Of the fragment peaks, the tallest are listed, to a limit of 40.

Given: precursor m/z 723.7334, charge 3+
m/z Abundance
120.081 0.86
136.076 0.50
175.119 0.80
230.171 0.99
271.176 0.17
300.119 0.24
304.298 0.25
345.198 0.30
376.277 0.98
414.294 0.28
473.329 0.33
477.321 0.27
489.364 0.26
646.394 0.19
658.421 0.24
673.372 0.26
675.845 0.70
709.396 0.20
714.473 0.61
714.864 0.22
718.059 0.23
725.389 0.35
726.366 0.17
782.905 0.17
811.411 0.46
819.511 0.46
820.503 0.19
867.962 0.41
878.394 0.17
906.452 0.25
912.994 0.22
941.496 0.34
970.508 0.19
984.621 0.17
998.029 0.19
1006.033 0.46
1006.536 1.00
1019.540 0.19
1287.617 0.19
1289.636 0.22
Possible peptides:
1. [TMT6plex]-DMC[Carbamidomethyl]LEK[TMT6plex]DTLGLFLR (99%)
Matched intensity: 47%; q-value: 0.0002; Measured neutral mass: 2168.178 Da; Order not shown by the fragments: M2-E5, K6-D7
Peak identities: {"y1+ +R": 175.119, "y7+": 819.511, "y9++ +K[TMT6plex]D": 646.394, "y13++": 912.994, "b1+ +[TMT6plex]-D": 345.198, "b5+": 878.394, "b7++ +K[TMT6plex]D": 675.845, "b8++ +T": 726.366, "b9++ +L": 782.905, "b10++ +G": 811.411, "b11++ +L": 867.962, "b12++ +F": 941.496, "b13++ +L": 998.029, "y2-NH3+": 271.176, "p-NH3+++": 718.059, "imm(F)": 120.081, "cleaved tag": 230.171}

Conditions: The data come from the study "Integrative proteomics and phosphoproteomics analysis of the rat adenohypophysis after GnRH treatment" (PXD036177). The sample was taken from Rattus norvegicus. Sample conditions: material: adenohypophysis; multiplexed conditions: negative control and GnRH (gonadorelin) treated. Proteins were digested with trypsin. Instrument: Q Exactive HF, HCD.